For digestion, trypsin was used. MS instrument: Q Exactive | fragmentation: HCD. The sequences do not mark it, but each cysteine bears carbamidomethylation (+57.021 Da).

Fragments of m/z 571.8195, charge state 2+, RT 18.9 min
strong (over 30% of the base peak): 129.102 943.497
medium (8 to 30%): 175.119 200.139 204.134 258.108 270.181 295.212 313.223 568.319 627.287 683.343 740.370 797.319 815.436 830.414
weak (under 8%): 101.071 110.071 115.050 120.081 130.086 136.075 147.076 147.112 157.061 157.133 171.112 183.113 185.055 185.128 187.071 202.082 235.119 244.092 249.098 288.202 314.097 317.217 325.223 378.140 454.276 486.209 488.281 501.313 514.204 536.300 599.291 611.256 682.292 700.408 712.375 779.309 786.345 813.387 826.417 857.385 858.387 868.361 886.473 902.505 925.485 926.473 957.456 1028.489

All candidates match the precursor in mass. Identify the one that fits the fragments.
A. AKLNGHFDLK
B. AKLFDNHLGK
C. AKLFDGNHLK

B, that is, AKLFDNHLGK.

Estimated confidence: 99%
Fragment ions:
mz,ion
129.102,y1-H2O
943.497,y8
830.414,y7
200.139,b2
204.134,y2
295.212,b3-H2O
683.343,y6
313.223,b3
568.319,y5
110.071,immonium H
147.112,y1
926.473,y8-NH3
536.300,y9^2
925.485,y8-H2O
130.086,y1-NH3
317.217,y3
826.417,b7
454.276,y4
183.113,b2-NH3
514.204,FDNH internal
120.081,immonium F
813.387,y7-NH3